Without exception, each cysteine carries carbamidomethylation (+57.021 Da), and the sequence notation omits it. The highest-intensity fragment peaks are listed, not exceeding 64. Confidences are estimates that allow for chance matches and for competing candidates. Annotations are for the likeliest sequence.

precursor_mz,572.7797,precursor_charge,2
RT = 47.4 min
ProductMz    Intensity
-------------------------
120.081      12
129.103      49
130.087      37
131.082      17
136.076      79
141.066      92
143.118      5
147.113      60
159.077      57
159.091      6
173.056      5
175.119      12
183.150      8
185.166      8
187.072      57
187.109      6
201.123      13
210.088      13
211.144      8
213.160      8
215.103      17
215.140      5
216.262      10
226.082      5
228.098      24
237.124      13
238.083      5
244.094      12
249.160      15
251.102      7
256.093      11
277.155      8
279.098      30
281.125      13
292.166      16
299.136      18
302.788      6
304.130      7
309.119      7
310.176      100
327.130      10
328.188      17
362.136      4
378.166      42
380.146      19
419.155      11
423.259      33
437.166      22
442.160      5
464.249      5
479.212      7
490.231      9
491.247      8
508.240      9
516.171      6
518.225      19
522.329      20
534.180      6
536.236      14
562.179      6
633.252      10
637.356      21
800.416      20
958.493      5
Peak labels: y1-18 129.103 | y1-17 130.087 | Y immonium 136.076 | y1 147.113 | a2 159.077 | int. DG 173.056 | int. VI-28 185.166 | b2 187.072 | int. DV-28 187.109 | int. VI 213.160 | int. DV 215.103 | b3-18 226.082 | b3 244.094 | int. IY-28 249.160 | int. YD-28 251.102 | int. IY 277.155 | int. YD 279.098 | y2-18 292.166 | y2 310.176 | b4-18 327.130 | int. DVI 328.188 | int. TYD-18 362.136 | int. YDV 378.166 | int. TYD 380.146 | y3 423.259 | int. DGTY 437.166 | int. TYDV 479.212 | int. YDVI 491.247 | y4 522.329 | y5 637.356 | y6 800.416 | y8 958.493
Hits:
- ADGTYDVIYK, 99%
Mods: none
Monoisotopic mass: 1143.5448 Da
Intensity explained: 67%
Source protein: Arginine ABC transporter, substrate-binding protein (artI, B4ET20)
Position in protein: 231-240
Taxon: Proteus mirabilis
Precursor neutral mass: 1143.545 Da
Order not shown by the fragments: A1-D2

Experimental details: Species listed for the study: Candida albicans and Proteus mirabilis HI4320. Cleavage enzyme: trypsin. Instrument for these spectra: Q Exactive HF.